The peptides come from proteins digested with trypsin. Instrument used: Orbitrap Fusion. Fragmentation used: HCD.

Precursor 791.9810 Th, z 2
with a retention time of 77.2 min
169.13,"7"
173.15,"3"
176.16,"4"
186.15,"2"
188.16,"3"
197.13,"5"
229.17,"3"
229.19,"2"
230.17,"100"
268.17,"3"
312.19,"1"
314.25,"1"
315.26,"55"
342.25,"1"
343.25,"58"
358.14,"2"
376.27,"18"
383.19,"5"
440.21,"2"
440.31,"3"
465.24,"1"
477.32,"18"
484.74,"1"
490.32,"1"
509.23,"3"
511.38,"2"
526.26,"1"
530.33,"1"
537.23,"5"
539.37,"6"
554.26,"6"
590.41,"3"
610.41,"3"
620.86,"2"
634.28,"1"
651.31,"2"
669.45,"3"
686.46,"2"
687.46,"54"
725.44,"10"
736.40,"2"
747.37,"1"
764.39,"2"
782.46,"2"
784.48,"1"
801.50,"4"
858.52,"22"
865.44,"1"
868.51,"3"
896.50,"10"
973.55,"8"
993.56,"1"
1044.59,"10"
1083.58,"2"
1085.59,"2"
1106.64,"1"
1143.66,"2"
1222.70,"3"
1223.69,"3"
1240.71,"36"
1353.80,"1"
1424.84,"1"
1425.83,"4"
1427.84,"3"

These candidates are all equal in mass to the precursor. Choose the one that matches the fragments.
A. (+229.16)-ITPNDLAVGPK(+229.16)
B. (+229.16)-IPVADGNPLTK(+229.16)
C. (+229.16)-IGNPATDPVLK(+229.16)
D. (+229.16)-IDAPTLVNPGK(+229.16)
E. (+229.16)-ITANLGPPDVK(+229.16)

Option B, (+229.16)-IPVADGNPLTK(+229.16).

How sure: 0.99
Identified fragments: 169.13 int(PV-CO), 197.13 int(PV), 230.17 whole tag, 268.17 int(PVA), 312.19 int(PLT), 315.26 a(1), 343.25 b(1), 358.14 int(ADGN), 376.27 y(1), 383.19 int(PVAD), 440.21 int(PVADG), 440.31 b(2), 477.32 y(2), 511.38 a(3), 539.37 b(3), 554.26 int(PVADGN), 590.41 y(3), 610.41 b(4), 620.86 y(10)^2, 669.45 y(4)-H2O, 687.46 y(4), 725.44 b(5), 782.46 b(6), 784.48 y(5)-NH3, 801.50 y(5), 858.52 y(6), 868.51 a(7), 896.50 b(7), 973.55 y(7), 993.56 b(8), 1044.59 y(8), 1106.64 b(9), 1143.66 y(9), 1222.70 y(10)-H2O, 1223.69 y(10)-NH3, 1240.71 y(10)